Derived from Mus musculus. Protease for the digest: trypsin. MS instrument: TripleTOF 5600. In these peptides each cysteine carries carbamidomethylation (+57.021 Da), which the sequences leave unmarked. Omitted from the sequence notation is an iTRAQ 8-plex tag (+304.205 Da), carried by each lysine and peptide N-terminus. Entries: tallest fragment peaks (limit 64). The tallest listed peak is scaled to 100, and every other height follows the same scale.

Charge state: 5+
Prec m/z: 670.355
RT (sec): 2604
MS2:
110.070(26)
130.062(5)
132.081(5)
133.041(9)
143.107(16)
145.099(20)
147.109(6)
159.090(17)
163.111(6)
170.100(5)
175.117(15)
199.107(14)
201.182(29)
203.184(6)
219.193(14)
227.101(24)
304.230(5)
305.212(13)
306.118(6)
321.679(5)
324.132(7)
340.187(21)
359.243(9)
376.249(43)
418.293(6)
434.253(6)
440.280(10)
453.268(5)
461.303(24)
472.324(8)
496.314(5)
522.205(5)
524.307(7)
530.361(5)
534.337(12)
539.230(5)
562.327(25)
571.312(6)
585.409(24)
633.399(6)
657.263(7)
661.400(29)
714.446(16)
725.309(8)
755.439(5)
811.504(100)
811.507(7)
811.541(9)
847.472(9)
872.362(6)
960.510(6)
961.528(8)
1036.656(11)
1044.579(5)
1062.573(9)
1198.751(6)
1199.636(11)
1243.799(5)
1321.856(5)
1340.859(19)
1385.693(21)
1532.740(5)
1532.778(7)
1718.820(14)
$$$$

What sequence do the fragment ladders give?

Precursor m/z = 670.355, charge = 5+, neutral mass = 3346.739 Da.

y ions read from the C-terminal end; the starting point is water plus a proton (19.018):
y1 175.117: +156.099 = R
y3 359.243: +184.126 = perhaps A + L/I (order unknown)
y4 472.324: +113.081 = L/I
y5 585.409: +113.085 = L/I
y6 714.446: +129.037 = E
y7 811.504: +97.058 = P
y8 1243.799: +432.295 = K(+304.21)
y9 1340.859: +97.060 = P
Remainder from the last y ion to MH+: 2006.89 = an open gap

b series, read from the N-terminus, beginning at a proton (1.007):
b1 376.249: +375.242 = A with the terminal +304.21
b2 562.327: +186.078 = W
b3 661.400: +99.073 = V
b4 847.472: +186.072 = W
b5 961.528: +114.056 = N
b6 1062.573: +101.045 = T
b7 1199.636: +137.063 = H
b9 1385.693: +186.057 = perhaps A + D, or E + G (order unknown)
b 1718.820: +333.127 = perhaps M(+15.99) + W (order unknown)

Joining the ladders at b 1718.820 and y 1340.859: 289.07 = perhaps C(+57.02) + E (order unknown)

From these steps alone: AWVWNTH[186.057][333.127][289.07]PKPELL[184.126]R. Each L may be isoleucine.

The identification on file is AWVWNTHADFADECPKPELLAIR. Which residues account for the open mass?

186.057 Da is AD, whose residues add up to 186.064.
333.127 Da is FAD, whose residues add up to 333.132.
289.07 Da is EC(cam), whose residues add up to 289.073.
184.126 Da is AI, whose residues add up to 184.121.
Whole peptide: calculated 3346.738 Da, measured 3346.739.

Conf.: secure
Marked peaks:
175.117 → y1
359.243 → y3
472.324 → y4
585.409 → y5
714.446 → y6
811.504 → y7
1243.799 → y8
1340.859 → y9
376.249 → b1
562.327 → b2
661.400 → b3
847.472 → b4
961.528 → b5
1062.573 → b6
1199.636 → b7
1385.693 → b9
1532.740 → b10
1718.820 → b12
534.337 → a2
633.399 → a3
199.107 → internal PE-28
227.101 → internal PE
324.132 → internal HAD
340.187 → internal PEL
453.268 → internal PELL
524.307 → internal PELLA
530.361 → internal PK
110.070 → Imm-H
133.041 → Imm-C(cam)
159.090 → Imm-W
305.212 → cleaved tag